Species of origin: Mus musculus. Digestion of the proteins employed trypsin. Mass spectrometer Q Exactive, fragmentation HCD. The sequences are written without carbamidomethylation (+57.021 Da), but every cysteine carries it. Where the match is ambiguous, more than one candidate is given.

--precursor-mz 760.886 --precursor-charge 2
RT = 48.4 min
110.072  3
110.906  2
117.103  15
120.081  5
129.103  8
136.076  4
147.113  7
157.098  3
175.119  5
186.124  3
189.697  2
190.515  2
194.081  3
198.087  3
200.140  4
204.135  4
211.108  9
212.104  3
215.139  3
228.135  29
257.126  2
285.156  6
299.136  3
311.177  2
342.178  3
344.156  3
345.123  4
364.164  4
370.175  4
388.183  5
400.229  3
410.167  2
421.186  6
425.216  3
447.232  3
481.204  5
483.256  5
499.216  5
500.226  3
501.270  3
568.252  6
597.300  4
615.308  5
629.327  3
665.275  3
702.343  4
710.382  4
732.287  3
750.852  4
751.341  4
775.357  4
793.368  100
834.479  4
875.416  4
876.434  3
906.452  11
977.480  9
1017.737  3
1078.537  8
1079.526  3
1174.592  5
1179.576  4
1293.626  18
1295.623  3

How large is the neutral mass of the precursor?
A neutral mass of 1519.757 Da follows from (m/z − 1.00728) × 2.

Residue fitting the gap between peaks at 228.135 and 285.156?
The gap is 57.021, which matches glycine (G), residue mass 57.021.

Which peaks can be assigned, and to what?
y1 +K = 147.113, y2 +G = 204.135, y3 +C = 364.164, y4 +G = 421.186, y5 +F = 568.252, y8 +PGA = 793.368, y9 +I = 906.452, y10 +A = 977.480, y11 +T = 1078.537, y12 +T = 1179.576, y14 +GG = 1293.626, b2 +VQ = 228.135, b3 +G = 285.156, b4 +G = 342.178, b7 +TTA = 615.308, y1-H2O = 129.103, y2-H2O = 186.124, y15-H2O^2 = 702.343, b2-NH3 = 211.108, b5-H2O = 425.216, b7-H2O = 597.300, b8-H2O = 710.382, a2 = 200.140, int(QGGT) = 344.156, immonium F = 120.081

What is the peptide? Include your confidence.
VQGGTTAIPGAFGCGK (prob. 99%)

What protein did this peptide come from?
V-type proton ATPase catalytic subunit A (Atp6v1a, P50516), residues 241 to 256.